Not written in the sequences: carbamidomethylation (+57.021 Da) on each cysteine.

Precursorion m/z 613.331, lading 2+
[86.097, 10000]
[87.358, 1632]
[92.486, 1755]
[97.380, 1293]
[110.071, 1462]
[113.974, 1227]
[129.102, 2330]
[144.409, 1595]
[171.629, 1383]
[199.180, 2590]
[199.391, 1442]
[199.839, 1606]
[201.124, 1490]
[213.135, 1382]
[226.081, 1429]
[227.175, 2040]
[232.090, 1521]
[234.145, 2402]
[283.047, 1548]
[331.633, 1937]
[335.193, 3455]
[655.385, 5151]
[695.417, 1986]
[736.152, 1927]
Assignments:
| m/z | ion |
|---|---|
| 655.385 | y7 |
| 227.175 | b2 +IL |
| 199.180 | a2 |
| 86.097 | imm. L/I |
Putative peptide: ILDNDPAAGLAR
Confidence in the match: 0.60
Precursor neutral mass: 1224.647 Da

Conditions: Sampled organism(s): Sparus aurata. The sample: material: liver; trial: overcrowding; time: 54 days. Proteins were cut into peptides with trypsin. The instrument was Q Exactive.